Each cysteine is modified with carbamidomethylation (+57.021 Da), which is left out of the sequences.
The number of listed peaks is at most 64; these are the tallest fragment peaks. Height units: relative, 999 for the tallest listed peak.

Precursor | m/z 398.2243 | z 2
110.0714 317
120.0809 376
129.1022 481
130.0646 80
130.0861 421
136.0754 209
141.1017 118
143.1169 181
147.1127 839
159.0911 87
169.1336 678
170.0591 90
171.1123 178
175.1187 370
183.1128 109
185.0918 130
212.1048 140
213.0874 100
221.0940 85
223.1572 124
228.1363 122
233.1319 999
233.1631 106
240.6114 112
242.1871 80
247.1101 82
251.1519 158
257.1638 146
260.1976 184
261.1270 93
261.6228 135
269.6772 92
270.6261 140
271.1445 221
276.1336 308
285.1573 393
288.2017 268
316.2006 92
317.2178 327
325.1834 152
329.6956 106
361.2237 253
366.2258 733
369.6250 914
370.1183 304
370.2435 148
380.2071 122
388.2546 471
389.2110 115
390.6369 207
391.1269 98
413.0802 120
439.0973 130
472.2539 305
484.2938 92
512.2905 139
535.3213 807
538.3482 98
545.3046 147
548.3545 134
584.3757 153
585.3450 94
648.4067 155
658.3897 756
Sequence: M(+15.99)IFAGIK
Match probability: 98%
Other contenders: n/a
Modifications: oxidation on M1
Chemical formula: C37H62N8O9S
Monoisotopic mass: 794.4360 Da
Explained intensity: 42%
Cleavages seen: 6 of 6
Precursor neutral mass: 794.434 Da
Stretches of unproven order: none
Peaks accounted for: 120.0809 immonium F | 129.1022 y1-H2O | 130.0861 y1-NH3 | 147.1127 y1 | 233.1319 a2 | 242.1871 y2-H2O | 260.1976 y2 | 261.1270 b2 | 276.1336 internal-FAG | 317.2178 y3 | 366.2258 precursor-CH4SO++ | 370.2435 y4-H2O | 388.2546 y4 | 472.2539 b5-CH4SO | 535.3213 y5 | 648.4067 y6

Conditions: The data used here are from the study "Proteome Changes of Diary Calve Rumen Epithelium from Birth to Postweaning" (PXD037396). Biological source: Bos taurus. Sample details: strain: Holstein; material: rumen epithelium. Cleaved with trypsin. The instrument was Q Exactive HF, and the fragmentation method was HCD.